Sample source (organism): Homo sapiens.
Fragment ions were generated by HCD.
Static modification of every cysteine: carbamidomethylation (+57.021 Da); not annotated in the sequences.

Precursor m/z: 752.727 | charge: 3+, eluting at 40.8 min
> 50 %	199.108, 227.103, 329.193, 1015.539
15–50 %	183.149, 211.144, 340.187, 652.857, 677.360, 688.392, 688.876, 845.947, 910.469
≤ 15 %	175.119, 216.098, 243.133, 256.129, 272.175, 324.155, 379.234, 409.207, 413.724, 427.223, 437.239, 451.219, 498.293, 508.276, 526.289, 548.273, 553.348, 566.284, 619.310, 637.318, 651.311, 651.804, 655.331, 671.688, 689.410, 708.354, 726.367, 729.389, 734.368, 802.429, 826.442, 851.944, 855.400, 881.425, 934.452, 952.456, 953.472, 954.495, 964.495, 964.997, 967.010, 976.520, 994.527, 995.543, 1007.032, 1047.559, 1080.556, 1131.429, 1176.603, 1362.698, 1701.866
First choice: PEPLESVEAPPRPQALTDGPR
Chance of being right: 98%
Bond coverage: 12 of 20
Species: Homo sapiens
Labelled peaks:
| m/z | ion |
|---|---|
| 175.119 | y1 |
| 183.149 | PL-28 internal |
| 199.108 | a2 |
| 211.144 | PL internal |
| 227.103 | b2 |
| 243.133 | LE internal |
| 272.175 | y2 |
| 324.155 | b3 |
| 329.193 | y3 |
| 340.187 | EPL internal |
| 437.239 | b4 |
| 526.289 | PLESV internal |
| 548.273 | b5-18 |
| 566.284 | b5 |
| 652.857 | y12(2+) |
| 655.331 | PLESVE internal |
| 677.360 | y19(3+) |
| 729.389 | y7 |
| 734.368 | b7-18 |
| 802.429 | y15(2+) |
| 845.947 | y16(2+) |
| 881.425 | b8 |
| 910.469 | y17(2+) |
| 934.452 | b9-18 |
| 952.456 | b9 |
| 954.495 | y9 |
| 964.495 | b18(2+) |
| 964.997 | b18(2+)+i |
| 967.010 | y18(2+) |
| 1007.032 | y19-17(2+) |
| 1015.539 | y19(2+) |